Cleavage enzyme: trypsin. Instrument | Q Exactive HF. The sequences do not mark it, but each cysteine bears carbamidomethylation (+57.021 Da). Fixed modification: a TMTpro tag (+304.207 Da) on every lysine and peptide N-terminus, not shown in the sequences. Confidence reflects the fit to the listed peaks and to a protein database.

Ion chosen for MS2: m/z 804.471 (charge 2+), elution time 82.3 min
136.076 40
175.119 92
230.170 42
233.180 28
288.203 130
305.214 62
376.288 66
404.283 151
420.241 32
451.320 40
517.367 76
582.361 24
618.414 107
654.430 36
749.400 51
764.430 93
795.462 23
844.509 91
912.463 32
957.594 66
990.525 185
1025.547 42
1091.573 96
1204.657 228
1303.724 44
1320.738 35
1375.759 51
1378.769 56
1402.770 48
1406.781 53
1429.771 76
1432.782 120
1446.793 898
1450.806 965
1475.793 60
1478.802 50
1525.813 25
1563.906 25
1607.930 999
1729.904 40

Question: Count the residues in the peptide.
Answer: 11 residues long.

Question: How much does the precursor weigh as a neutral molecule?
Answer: First m/z − 1.00728, then × 2: 1606.927 Da.

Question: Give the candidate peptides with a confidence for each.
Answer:
#1 VLTPELYAELR | confident

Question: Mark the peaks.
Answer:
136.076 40 imm Y
175.119 92 y1
230.170 42 n/a
233.180 28 n/a
288.203 130 y2
305.214 62 tag ion
376.288 66 a1
404.283 151 b1
420.241 32 n/a
451.320 40 n/a
517.367 76 b2
582.361 24 n/a
618.414 107 b3
654.430 36 n/a
749.400 51 n/a
764.430 93 y6
795.462 23 precursor-H2O^2+
844.509 91 b5
912.463 32 n/a
957.594 66 b6
990.525 185 y8
1025.547 42 n/a
1091.573 96 y9
1204.657 228 y10
1303.724 44 n/a
1320.738 35 b9
1375.759 51 n/a
1378.769 56 n/a
1402.770 48 n/a
1406.781 53 n/a
1429.771 76 n/a
1432.782 120 n/a
1446.793 898 n/a
1450.806 965 n/a
1475.793 60 n/a
1478.802 50 n/a
1525.813 25 n/a
1563.906 25 n/a
1607.930 999 precursor
1729.904 40 n/a

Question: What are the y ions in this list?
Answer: y1, y2, y6, y8, y9 and y10.

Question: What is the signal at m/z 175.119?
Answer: m/z 175.119 is y1: the last residue (R), charge 1+.